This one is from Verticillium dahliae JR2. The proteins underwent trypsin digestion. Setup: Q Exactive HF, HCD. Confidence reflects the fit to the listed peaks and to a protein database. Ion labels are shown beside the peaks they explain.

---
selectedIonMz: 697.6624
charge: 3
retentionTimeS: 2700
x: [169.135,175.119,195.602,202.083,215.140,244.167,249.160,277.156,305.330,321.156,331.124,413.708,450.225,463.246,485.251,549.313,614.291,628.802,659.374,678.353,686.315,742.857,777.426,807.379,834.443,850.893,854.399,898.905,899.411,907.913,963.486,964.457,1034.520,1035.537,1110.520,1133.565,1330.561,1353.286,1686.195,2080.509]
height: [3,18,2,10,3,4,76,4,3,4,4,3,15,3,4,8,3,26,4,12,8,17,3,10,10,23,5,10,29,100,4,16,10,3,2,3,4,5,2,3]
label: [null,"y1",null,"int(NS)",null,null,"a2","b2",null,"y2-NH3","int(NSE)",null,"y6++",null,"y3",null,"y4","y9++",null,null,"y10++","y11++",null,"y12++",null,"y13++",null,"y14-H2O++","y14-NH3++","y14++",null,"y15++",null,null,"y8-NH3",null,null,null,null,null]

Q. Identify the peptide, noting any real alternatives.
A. YINSELDELDREEFYR (near certain)

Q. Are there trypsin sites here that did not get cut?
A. The sequence shows 1: after R11.

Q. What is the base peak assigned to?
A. m/z 907.913 is identified as y14++, representing the last 14 residues (NSELDELDREEFYR), charge 2+.

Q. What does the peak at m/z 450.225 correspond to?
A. At m/z 450.225: y6++, corresponding to the last 6 residues (REEFYR), charge 2+.